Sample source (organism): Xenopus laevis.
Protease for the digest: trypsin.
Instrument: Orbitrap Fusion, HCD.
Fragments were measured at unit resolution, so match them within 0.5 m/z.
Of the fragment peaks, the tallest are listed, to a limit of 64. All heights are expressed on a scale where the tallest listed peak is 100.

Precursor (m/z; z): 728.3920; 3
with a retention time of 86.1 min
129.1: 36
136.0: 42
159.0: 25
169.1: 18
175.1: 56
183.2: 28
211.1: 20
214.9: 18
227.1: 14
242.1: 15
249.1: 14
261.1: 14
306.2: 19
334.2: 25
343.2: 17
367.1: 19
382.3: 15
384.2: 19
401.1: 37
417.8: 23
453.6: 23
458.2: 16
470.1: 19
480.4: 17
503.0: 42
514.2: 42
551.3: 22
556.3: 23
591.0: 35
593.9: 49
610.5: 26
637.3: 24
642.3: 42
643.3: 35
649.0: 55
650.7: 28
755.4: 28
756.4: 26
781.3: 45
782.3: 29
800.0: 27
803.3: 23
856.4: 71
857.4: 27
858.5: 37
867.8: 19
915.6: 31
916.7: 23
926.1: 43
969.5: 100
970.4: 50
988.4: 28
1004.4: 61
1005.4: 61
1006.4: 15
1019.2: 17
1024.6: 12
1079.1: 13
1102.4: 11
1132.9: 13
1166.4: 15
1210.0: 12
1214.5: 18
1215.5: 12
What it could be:
1) FWDTRSPNPLLTLQLPER (confidence 99%)
Mods: none; Formula: C100H155N27O28; Calculated mass: 2182.1535 Da; Mass error: +0.3 ppm; Matched intensity: 39%; Bonds covered: 11 of 17; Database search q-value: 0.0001; Measured neutral mass: 2182.154 Da; Order taken from the database: F1-W2, T4-N8, P16-E17
Explained peaks:
129.1: 36 "?"
136.0: 42 "?"
159.0: 25 "immonium W"
169.1: 18 "?"
175.1: 56 "y1"
183.2: 28 "?"
211.1: 20 "?"
214.9: 18 "?"
227.1: 14 "?"
242.1: 15 "?"
249.1: 14 "?"
261.1: 14 "?"
306.2: 19 "a2"
334.2: 25 "b2"
343.2: 17 "?"
367.1: 19 "?"
382.3: 15 "?"
384.2: 19 "y3-NH3"
401.1: 37 "y3"
417.8: 23 "?"
453.6: 23 "?"
458.2: 16 "?"
470.1: 19 "?"
480.4: 17 "?"
503.0: 42 "b8²⁺"
514.2: 42 "y4"
551.3: 22 "b9²⁺"
556.3: 23 "?"
591.0: 35 "?"
593.9: 49 "?"
610.5: 26 "?"
637.3: 24 "?"
642.3: 42 "y5"
643.3: 35 "?"
649.0: 55 "?"
650.7: 28 "?"
755.4: 28 "y6"
756.4: 26 "?"
781.3: 45 "?"
782.3: 29 "?"
800.0: 27 "?"
803.3: 23 "?"
856.4: 71 "y7"
857.4: 27 "y7 13C"
858.5: 37 "?"
867.8: 19 "y15²⁺"
915.6: 31 "?"
916.7: 23 "?"
926.1: 43 "?"
969.5: 100 "y8"
970.4: 50 "y8 13C"
988.4: 28 "?"
1004.4: 61 "b8"
1005.4: 61 "?"
1006.4: 15 "?"
1019.2: 17 "?"
1024.6: 12 "?"
1079.1: 13 "?"
1102.4: 11 "?"
1132.9: 13 "?"
1166.4: 15 "?"
1210.0: 12 "?"
1214.5: 18 "b10"
1215.5: 12 "b10 13C"